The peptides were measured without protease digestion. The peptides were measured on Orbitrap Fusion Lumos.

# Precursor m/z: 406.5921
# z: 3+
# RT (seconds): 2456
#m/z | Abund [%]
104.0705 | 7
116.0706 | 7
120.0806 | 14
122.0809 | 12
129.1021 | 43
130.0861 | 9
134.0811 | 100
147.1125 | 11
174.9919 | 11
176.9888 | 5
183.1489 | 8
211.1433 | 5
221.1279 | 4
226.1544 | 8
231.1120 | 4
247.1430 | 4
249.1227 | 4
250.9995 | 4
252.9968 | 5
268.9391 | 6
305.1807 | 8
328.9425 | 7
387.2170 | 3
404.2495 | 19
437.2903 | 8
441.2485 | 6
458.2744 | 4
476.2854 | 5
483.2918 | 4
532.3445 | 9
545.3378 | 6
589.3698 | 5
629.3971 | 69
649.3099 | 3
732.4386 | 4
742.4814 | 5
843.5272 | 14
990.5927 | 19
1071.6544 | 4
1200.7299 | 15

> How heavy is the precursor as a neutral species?
1216.754 Da. Working: subtract the proton mass 1.00728 from the m/z, then multiply by 3.

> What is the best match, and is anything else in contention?
KVFTLPKVSAK (high, 99%)

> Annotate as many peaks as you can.
120.0806 imm. F
129.1021 y(1)-H2O
130.0861 y(1)-NH3
147.1125 y(1)
211.1433 b(2)-NH3
221.1279 int. FT-CO
226.1544 int. PK
231.1120 int. FT-H2O
247.1430 int. VF
249.1227 int. FT
305.1807 y(3)
404.2495 y(4)
458.2744 b(4)-H2O
476.2854 b(4)
483.2918 int. PKVSA
532.3445 y(5)
545.3378 y(10)(2+)
589.3698 b(5)
629.3971 y(6)
742.4814 y(7)
843.5272 y(8)
990.5927 y(9)
1071.6544 b(10)